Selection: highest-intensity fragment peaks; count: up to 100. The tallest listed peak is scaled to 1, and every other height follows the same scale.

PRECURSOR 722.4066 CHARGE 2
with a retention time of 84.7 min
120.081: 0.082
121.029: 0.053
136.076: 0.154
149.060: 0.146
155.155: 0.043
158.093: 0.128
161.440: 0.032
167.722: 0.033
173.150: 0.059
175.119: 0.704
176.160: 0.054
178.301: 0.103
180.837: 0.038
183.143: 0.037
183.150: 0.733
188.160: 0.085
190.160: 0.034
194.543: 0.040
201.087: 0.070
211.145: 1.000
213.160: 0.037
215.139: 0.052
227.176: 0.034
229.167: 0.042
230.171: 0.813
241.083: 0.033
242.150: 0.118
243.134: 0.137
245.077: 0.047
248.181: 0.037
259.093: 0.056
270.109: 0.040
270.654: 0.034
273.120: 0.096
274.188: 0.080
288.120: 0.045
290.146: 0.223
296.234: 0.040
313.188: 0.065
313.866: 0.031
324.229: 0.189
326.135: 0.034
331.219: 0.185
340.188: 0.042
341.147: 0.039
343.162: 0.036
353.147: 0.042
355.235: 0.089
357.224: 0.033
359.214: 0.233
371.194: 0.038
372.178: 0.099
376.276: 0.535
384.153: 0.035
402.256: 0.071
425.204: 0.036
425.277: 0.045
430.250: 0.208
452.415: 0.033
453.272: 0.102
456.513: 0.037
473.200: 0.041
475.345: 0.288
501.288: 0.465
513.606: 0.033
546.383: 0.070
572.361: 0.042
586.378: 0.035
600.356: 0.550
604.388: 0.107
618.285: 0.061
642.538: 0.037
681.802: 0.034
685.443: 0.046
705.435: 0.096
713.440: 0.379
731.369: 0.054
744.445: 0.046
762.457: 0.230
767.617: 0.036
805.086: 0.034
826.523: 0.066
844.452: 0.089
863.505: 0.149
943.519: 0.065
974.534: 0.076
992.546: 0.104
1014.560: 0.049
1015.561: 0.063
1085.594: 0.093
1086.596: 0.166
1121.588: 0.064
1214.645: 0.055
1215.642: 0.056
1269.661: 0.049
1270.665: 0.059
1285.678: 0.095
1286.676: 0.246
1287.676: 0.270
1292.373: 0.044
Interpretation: [TMT6plex]-EAAVLLQAEDR
Confidence: 99%
Modifications: a TMT 6/10/11-plex tag on the N-terminus; Formula: C59[13C]4H107N16[15N]O21; Theoretical neutral mass: 1442.7932 Da; Error: +3.8 ppm; Bonds covered: 8 of 10; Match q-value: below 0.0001; Observed mass: 1442.799 Da
Peaks accounted for: {"158.093": "y1-17", "175.119": "y1", "230.171": "tag ion", "242.150": "AAV internal", "273.120": "y2-17", "290.146": "y2", "313.188": "LQA internal", "331.219": "a1", "355.235": "LLQ internal", "359.214": "b1", "402.256": "a2", "430.250": "b2", "473.200": "y4-17", "501.288": "b3", "572.361": "a4", "600.356": "b4", "618.285": "y5", "685.443": "a5", "713.440": "b5", "731.369": "y6", "826.523": "b6", "844.452": "y7", "943.519": "y8", "1014.560": "y9", "1085.594": "y10"}

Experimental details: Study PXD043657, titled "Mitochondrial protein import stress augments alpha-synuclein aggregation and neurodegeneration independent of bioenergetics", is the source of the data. The analysed material came from Mus musculus. Sample details: material: spinal cord, Triton X-100 insoluble fraction; extract: 0.5% Triton X-100 insoluble fraction. Enzymatic digestion was performed using trypsin. Spectra from Orbitrap Fusion Lumos.